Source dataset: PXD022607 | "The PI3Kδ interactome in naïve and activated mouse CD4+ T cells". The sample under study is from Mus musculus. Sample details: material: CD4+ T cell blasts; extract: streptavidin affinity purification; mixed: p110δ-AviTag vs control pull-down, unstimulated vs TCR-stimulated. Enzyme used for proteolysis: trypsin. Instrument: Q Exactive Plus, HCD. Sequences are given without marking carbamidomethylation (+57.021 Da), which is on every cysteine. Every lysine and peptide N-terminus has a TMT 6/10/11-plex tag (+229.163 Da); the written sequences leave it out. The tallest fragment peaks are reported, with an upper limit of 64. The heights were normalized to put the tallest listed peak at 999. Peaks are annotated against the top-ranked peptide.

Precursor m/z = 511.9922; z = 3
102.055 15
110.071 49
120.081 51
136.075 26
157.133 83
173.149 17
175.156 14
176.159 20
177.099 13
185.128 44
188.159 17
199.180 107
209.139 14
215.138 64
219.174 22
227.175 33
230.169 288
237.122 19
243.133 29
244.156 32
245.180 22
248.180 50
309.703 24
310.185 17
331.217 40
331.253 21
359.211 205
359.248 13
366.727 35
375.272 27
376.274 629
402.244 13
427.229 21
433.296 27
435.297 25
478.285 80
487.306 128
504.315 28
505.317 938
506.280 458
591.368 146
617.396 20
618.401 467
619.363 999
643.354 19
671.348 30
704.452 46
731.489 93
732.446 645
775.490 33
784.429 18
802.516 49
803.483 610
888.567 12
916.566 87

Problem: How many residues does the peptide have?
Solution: 9 residues.

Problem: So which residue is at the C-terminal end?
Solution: The residue is lysine (K).

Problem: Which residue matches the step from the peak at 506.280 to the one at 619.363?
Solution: The two peaks differ by 113.083; this matches leucine or isoleucine (L/I), residue mass 113.084.

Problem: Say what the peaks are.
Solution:
376.274  y1
505.317  y2
618.401  y3
309.703  y3++
731.489  y4
802.516  y5
359.211  b1
506.280  b2
619.363  b3
732.446  b4
803.483  b5
916.566  b6
359.248  y1-NH3
487.306  y2-H2O
244.156  y2-H2O++
331.217  a1
478.285  a2
591.368  a3
704.452  a4
775.490  a5
888.567  a6
157.133  int(IA-CO)
185.128  int(IA)
199.180  int(LI-CO)
215.138  int(LE-CO)
227.175  int(LI)
243.133  int(LE)
102.055  imm E
120.081  imm F
230.169  tag ion

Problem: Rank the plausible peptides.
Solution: EFLIALLEK (very high)

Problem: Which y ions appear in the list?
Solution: y1, y2, y3, y4 and y5.

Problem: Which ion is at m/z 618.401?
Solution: The peak at m/z 618.401 is y3: the last 3 residues (LEK), charge 1+.